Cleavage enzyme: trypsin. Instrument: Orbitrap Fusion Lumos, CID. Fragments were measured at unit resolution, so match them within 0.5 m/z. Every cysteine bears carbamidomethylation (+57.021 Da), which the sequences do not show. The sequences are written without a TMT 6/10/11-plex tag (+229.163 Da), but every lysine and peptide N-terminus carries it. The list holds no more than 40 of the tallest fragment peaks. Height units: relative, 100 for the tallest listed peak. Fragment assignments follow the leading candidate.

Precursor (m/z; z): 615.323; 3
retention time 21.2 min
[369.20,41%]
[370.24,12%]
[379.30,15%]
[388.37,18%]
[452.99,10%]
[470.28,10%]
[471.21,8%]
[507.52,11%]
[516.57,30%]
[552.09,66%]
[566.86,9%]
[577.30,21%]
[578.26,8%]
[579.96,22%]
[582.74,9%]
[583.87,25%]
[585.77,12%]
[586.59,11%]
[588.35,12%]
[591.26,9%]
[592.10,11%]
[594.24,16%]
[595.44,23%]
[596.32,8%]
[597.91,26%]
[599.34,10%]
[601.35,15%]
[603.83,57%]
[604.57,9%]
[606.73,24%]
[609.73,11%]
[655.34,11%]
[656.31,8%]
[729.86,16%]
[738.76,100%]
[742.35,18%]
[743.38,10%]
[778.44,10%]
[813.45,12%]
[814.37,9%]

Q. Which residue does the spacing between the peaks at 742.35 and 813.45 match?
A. The match is alanine (A): gap 71.10, residue mass 71.04.

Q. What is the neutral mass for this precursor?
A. The m/z less the proton mass (1.00728), all multiplied by 3, is 1842.947 Da.

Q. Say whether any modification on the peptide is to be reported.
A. Yes, this peptide carries oxidation on M3.

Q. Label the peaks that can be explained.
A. 369.20 is y(3) +PPR; 470.28 is y(4) +T; 655.34 is y(6) +GQ; 742.35 is y(7) +S; 813.45 is y(8) +A; 585.77 is y(11)^2 +TQQ; 577.30 is b(3) +LSM(+15.99); 552.09 is b(8)^2; 595.44 is b(9)^2 +S; 738.76 is b(12)^2 +GQT; 370.24 is y(3) 13C; 578.26 is b(3) 13C; 743.38 is y(7) 13C

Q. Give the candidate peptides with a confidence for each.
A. LSM(+15.99)PTQQASGQTPPR (confidence 99%)

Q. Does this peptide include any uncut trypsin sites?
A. Zero.

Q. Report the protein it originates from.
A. ETS-related transcription factor Elf-2 (ELF2, Q15723), residues 510 to 524.

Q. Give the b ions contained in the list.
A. b3, b8, b9 and b12.

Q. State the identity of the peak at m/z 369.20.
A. m/z 369.20 is due to y(3), that is, the last 3 residues (PPR), charge 1+.